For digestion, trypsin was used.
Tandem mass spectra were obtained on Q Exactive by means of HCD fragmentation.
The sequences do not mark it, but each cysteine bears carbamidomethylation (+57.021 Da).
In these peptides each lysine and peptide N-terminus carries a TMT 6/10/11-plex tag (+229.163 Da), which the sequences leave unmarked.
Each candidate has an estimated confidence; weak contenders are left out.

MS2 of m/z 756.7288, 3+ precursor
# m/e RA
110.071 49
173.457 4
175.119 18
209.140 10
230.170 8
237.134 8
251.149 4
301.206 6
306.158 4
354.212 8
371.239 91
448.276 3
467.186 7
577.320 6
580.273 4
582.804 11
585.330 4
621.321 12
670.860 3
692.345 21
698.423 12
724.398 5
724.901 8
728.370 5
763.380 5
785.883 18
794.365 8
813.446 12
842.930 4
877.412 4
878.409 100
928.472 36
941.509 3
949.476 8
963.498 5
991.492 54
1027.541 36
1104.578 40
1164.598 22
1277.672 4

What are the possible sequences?
AFEDADIIHVDDIVDPVR - firm, 99%

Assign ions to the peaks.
{"immonium H": 110.07, "y1": 175.12, "internal HV-CO": 209.14, "intact tag": 230.17, "internal HV": 237.13, "internal IH": 251.15, "b1": 301.21, "y3-NH3": 354.21, "y3": 371.24, "b2": 448.28, "internal HVDD": 467.19, "b3": 577.32, "y10++": 582.80, "y5": 585.33, "b9++": 621.32, "b10++": 670.86, "b4": 692.35, "y6": 698.42, "b11++": 728.37, "b5": 763.38, "b12++": 785.88, "y7": 813.45, "b6": 878.41, "y8": 928.47, "b15++": 949.48, "a7": 963.50, "b7": 991.49, "y9": 1027.54, "b8": 1104.58, "y10": 1164.60}